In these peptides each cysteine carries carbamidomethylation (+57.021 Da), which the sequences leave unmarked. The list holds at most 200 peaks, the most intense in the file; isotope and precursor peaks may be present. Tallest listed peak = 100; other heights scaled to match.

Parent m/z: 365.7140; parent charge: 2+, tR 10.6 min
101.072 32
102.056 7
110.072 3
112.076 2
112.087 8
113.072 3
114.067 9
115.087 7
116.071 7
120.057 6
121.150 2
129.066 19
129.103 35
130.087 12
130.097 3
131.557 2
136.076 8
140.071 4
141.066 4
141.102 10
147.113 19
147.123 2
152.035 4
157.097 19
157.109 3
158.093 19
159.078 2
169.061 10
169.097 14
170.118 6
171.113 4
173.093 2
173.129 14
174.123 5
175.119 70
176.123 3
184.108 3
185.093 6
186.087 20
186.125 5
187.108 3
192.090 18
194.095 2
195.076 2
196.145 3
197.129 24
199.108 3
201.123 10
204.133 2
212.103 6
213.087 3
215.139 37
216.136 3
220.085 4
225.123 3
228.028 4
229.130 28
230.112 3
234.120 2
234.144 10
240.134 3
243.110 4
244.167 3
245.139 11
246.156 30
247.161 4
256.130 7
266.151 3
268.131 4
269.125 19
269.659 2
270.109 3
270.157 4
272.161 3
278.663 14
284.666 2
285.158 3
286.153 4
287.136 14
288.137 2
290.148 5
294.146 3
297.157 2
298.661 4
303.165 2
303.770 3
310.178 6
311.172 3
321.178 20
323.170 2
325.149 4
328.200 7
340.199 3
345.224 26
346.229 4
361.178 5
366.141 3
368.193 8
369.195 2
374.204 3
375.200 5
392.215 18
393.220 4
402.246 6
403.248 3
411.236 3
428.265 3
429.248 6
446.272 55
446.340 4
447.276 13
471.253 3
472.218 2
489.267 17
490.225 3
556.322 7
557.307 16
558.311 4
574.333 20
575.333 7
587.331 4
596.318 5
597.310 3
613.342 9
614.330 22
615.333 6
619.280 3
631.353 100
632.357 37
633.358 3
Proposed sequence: VGQTVAR, 0.99
Modified residues: none
Molecular formula: C30H55N11O10
Monoisotopic mass: 729.4133 Da
Mass error: +0.2 ppm
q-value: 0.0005
Organism: Drosophila melanogaster
Observed mass: 729.413 Da
Peaks accounted for:
101.072 Imm-Q
112.087 Imm-R-17
129.103 a2
157.097 b2
157.109 y1-18
158.093 y1-17
171.113 VA internal
173.129 TV-28 internal
175.119 y1
176.123 y1 13C
186.087 GQ internal
201.123 TV internal
212.103 QT-18 internal
229.130 y2-17
230.112 QT internal
246.156 y2
247.161 y2 13C
268.131 b3-17
269.125 GQT-18 internal
272.161 TVA internal
278.663 y5-18^2+
285.158 b3
287.136 GQT internal
288.137 GQT internal 13C
328.200 y3-17
345.224 y3
346.229 y3 13C
368.193 b4-18
369.195 b4-18 13C
428.265 y4-18
429.248 y4-17
446.272 y4
447.276 y4 13C
556.322 y5-18
557.307 y5-17
558.311 y5-17 13C
574.333 y5
575.333 y5 13C
613.342 y6-18
614.330 y6-17
615.333 y6-17 13C
631.353 y6
632.357 y6 13C
633.358 y6 13C2

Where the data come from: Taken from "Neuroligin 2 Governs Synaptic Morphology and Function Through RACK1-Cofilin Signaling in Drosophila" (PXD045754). Origin (species): Drosophila melanogaster. The sample: extract: affinity pull-down. Cleaved with trypsin. The peptide ions were fragmented by HCD; the mass spectrometer was Q Exactive.